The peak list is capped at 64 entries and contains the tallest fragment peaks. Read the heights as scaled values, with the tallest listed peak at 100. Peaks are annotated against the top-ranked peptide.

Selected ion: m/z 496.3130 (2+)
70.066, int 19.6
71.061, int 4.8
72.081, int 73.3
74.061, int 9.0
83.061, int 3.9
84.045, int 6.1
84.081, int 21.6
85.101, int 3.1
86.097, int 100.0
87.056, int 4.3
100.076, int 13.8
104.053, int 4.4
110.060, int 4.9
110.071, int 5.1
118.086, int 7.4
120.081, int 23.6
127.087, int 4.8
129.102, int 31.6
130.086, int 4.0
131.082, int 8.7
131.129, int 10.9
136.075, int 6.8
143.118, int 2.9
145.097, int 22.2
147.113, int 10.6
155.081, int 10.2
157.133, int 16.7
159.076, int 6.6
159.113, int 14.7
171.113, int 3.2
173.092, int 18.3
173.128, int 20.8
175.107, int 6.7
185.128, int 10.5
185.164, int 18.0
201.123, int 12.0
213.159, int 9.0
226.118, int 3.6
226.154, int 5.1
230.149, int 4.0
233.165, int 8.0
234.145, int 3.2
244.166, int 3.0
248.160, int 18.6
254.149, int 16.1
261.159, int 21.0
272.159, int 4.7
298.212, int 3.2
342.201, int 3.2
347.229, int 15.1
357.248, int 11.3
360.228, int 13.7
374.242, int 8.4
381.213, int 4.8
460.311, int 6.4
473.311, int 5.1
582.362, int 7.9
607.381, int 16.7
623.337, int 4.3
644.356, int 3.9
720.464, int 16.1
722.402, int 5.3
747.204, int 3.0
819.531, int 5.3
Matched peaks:
V immonium: 72.081
T immonium: 74.061
K-NH3 immonium: 84.081
L/I immonium: 86.097
F immonium: 120.081
y1-H2O: 129.102
y1-NH3: 130.086
a2: 145.097
y1: 147.113
b2-H2O: 155.081
b2: 173.092
internal TV-CO: 173.128
internal VI-CO: 185.164
internal TV: 201.123
internal VI: 213.159
y2-H2O: 230.149
internal IF-CO: 233.165
a3: 244.166
y2: 248.160
b3-H2O: 254.149
internal IF: 261.159
b3: 272.159
y3: 347.229
internal VIF: 360.228
internal IFI: 374.242
y4: 460.311
internal VIFI: 473.311
y5: 607.381
y6: 720.464
y7: 819.531
Interpretation: ATVIFIVTK (confidence 0.99)
Theoretical neutral mass: 990.6114 Da
Mass error: +0.1 ppm
Matched intensity: 70%
Protein: UDP-glucuronosyltransferase 2B7 (UGT2B7, P16662)
Location: 502-510
Organism: Homo sapiens
Order not fixed by the main ion series: A1-T2

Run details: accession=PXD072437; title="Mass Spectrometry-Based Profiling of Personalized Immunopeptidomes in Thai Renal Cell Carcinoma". The biological source of the sample is Homo sapiens. Experimental condition: material: kidney tumour tissue; clinical group: renal cell carcinoma; extract: HLA class I immunopeptides (W6/32 immunoprecipitation); fraction: 6. No protease digestion was performed before the peptides were measured. Acquisition was done on Q Exactive HF.